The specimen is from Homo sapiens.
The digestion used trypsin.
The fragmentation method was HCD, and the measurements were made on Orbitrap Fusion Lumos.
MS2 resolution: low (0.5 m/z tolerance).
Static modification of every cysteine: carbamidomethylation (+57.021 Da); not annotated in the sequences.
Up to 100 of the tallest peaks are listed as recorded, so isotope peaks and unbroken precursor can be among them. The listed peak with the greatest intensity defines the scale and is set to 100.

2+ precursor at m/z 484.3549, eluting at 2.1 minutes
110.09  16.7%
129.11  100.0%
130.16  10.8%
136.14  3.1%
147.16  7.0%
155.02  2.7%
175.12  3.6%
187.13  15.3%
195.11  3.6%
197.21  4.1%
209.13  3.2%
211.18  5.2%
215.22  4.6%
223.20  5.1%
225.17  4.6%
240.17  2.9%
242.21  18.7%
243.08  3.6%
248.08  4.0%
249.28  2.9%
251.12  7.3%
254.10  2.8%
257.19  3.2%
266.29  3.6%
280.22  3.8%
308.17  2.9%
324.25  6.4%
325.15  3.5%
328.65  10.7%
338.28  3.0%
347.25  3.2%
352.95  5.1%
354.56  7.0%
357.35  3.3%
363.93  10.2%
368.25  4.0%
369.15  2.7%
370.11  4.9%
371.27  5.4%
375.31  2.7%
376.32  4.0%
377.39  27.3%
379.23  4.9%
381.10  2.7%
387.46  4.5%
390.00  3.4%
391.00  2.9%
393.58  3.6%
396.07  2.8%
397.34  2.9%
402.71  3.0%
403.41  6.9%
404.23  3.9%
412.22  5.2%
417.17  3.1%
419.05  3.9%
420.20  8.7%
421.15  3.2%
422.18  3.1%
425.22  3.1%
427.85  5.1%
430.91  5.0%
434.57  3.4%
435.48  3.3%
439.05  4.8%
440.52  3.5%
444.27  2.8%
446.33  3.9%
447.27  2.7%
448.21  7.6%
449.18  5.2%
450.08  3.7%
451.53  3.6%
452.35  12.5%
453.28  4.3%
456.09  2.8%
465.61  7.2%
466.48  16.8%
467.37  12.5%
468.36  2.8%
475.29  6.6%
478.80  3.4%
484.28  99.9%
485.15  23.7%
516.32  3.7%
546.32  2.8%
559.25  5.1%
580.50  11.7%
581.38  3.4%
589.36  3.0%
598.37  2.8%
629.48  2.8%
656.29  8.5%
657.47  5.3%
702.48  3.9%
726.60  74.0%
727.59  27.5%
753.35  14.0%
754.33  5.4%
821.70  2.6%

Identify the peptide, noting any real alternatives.
KLKPKLLK
Est. probability: 95%
Competing matches: none found

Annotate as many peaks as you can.
- 129.11: y1-H2O
- 147.16: y1
- 225.17: b2-NH3
- 242.21: b2
- 363.93: y6++
- 420.20: y7++
- 580.50: y5-H2O
- 598.37: y5
- 726.60: y6
- 727.59: y6 13C

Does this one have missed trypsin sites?
2 missed: after K1 and K5.

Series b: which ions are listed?
b2.

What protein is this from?
Kinetochore-associated protein 1 (KNTC1, P50748), residues 1646 to 1653.

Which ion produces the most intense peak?
Ion: y1-H2O. m/z: 129.11. Corresponds to the last residue (K), charge 1+ after loss of water.